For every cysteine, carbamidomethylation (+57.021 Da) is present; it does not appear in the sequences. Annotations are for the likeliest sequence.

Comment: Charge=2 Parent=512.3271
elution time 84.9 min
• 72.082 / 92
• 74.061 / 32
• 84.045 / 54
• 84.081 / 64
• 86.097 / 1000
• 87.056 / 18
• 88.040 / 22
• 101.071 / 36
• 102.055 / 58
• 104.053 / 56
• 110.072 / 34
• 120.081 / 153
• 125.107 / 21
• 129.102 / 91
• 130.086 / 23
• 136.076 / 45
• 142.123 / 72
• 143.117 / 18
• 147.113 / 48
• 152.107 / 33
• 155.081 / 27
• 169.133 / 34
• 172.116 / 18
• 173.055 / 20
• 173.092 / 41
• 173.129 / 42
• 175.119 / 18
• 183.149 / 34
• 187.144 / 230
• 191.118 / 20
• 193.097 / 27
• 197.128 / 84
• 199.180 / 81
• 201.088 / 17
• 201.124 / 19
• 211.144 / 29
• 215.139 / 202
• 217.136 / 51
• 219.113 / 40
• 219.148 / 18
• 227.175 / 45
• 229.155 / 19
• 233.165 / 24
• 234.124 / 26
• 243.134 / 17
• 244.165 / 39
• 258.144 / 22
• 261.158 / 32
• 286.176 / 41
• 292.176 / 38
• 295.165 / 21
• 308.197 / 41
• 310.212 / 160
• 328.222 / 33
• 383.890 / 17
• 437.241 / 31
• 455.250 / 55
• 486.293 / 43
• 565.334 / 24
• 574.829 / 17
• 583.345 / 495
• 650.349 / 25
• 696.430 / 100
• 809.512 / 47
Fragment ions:
86.10,imm L/I
583.35,y5+
187.14,a2+
215.14,b2+
310.21,b3-H2O+
696.43,y6+
129.10,y1-H2O+
197.13,b2-H2O+
199.18,IL-CO internal
84.08,imm K-NH3
102.06,imm E
84.05,imm E-H2O
147.11,y1+
809.51,y7+
227.18,IL internal
486.29,y4+
308.20,LPP internal
292.18,y5++
183.15,LP-CO internal
328.22,b3+
74.06,imm T
437.24,PPIE internal
211.14,LP internal
565.33,y5-H2O+
130.09,y1-NH3+
258.14,y2-H2O+
243.13,IE internal
Plausible peptides:
#1 LTILPPIEK: more likely than not
#2 ITIIPPLEK: less likely

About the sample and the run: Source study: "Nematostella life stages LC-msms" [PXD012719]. The biological source of the sample is Nematostella vectensis. Protease for the digest: trypsin. The instrument was Q Exactive, and the fragmentation method was HCD.